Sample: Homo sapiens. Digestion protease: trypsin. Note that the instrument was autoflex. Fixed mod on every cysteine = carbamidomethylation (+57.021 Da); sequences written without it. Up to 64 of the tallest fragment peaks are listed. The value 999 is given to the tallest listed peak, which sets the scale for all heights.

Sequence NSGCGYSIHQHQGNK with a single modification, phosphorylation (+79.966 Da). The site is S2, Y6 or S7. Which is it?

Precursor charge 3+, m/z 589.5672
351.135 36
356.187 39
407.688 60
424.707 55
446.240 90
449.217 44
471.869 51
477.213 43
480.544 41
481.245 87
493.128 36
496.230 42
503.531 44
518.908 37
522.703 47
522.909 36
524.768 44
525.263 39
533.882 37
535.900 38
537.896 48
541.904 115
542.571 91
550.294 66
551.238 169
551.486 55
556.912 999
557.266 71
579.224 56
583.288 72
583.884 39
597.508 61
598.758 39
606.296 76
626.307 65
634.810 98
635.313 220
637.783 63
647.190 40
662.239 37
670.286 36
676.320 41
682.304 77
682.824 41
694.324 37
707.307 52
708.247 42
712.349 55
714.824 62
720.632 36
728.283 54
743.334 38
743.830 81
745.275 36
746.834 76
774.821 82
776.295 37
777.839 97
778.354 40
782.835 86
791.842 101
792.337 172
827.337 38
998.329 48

The fragment evidence, y10(2+) at 606.296, y11(2+) at 634.810 and y12(2+) at 714.824, agrees with S2 but not with Y6. The modification must be on S2, not on S7, to fit y10(2+) at 606.296, y11(2+) at 634.810 and y12(2+) at 714.824. The location is S2: NS[+79.9663]GCGYSIHQHQGNK.

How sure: firm, 99%
Interpreted peaks:
m/z 424.71: y7(2+)
m/z 446.24: y4
m/z 481.25: y8(2+)
m/z 524.77: y9(2+)
m/z 556.91: precursor-H3PO4(3+)
m/z 583.29: y5
m/z 606.30: y10(2+)
m/z 626.31: y11-NH3(2+)
m/z 634.81: y11(2+)
m/z 694.32: y6-NH3
m/z 708.25: b7-H3PO4
m/z 714.82: y12(2+)
m/z 743.33: y13(2+)
m/z 745.28: b13-NH3(2+)
m/z 777.84: y14-H3PO4(2+)